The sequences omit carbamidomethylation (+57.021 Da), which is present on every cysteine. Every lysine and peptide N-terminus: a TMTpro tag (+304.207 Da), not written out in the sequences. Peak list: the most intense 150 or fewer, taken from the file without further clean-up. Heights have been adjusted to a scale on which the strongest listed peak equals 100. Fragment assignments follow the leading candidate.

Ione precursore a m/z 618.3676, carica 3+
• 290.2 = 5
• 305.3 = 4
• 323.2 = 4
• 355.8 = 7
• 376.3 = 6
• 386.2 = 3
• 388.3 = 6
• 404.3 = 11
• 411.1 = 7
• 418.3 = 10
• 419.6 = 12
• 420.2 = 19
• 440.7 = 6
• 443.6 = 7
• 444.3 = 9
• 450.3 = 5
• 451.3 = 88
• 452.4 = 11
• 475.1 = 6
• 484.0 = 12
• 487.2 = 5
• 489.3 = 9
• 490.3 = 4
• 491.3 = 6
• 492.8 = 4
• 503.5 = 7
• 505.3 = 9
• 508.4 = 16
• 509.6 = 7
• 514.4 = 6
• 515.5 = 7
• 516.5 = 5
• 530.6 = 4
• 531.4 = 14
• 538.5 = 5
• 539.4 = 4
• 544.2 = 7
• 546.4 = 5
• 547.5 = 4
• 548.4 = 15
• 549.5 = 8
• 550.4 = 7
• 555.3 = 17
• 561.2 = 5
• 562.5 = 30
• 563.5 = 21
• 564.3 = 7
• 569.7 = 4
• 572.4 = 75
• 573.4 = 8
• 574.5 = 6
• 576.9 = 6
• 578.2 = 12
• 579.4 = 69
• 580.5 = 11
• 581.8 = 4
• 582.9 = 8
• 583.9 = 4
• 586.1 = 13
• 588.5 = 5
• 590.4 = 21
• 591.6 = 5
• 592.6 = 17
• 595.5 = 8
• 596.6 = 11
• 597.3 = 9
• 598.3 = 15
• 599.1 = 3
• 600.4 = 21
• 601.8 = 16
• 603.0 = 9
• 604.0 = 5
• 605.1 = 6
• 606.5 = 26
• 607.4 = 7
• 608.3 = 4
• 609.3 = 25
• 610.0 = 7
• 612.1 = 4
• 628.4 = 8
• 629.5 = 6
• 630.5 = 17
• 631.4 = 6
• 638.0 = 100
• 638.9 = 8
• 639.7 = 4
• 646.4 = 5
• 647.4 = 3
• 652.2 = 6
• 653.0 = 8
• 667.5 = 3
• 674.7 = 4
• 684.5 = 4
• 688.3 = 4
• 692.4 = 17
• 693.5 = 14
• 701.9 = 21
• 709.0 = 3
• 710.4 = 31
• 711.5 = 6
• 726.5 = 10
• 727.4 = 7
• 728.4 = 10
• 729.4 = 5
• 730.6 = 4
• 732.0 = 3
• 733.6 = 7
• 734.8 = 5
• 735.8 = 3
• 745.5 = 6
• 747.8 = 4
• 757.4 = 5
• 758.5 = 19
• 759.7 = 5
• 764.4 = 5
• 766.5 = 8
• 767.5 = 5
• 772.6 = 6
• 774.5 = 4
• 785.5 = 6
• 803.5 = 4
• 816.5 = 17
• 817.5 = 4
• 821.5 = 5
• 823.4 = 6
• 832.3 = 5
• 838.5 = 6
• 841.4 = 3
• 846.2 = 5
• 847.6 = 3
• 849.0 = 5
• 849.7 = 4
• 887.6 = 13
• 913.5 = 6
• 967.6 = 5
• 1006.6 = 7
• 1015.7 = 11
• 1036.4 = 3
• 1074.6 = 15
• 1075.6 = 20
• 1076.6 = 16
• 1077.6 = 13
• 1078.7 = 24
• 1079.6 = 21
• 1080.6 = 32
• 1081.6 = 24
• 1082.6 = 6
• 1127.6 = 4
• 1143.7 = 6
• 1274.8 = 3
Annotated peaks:
m/z 451.3: y1
m/z 579.4: y2
m/z 710.4: y3
m/z 838.5: y4
m/z 484.0: y5^2
m/z 548.4: y6^2
m/z 418.3: b1
m/z 531.4: b2
m/z 630.5: b3
m/z 758.5: b4
m/z 887.6: b5
m/z 444.3: b5^2
m/z 1015.7: b6
m/z 508.4: b6^2
m/z 1143.7: b7
m/z 572.4: b7^2
m/z 1274.8: b8
m/z 638.0: b8^2
m/z 701.9: b9^2
m/z 692.4: y3-H2O
m/z 452.4: y1 M+1
m/z 580.5: y2 M+1
m/z 631.4: b3 M+1
m/z 711.5: y3 M+1
Possible sequences:
- LLVQEQQMQK [99%]
Elemental formula: C69[13C]14H143N17[15N]4O23S; Theoretical neutral mass: 1852.0737 Da; Precursor mass error: +3.9 ppm; Share of listed intensity explained: 36%; Bond coverage: 9 of 9; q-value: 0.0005; Source protein: Ras GTPase-activating protein nGAP (RASAL2, Q9UJF2); Species: Homo sapiens

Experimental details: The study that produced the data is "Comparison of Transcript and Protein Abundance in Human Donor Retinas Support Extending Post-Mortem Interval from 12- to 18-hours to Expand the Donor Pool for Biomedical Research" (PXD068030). The sample was sourced from Homo sapiens. The sample: material: retina (macular punch inferior to fovea); mixed in multiplex: post-mortem interval 12 h and 18 h, 7 donors; fraction: high pH fraction 30% acetonitrile. Enzyme: trypsin. Spectra were acquired by CID fragmentation; the instrument was Orbitrap Eclipse. Low-resolution MS/MS; allow 0.5 m/z on fragment masses.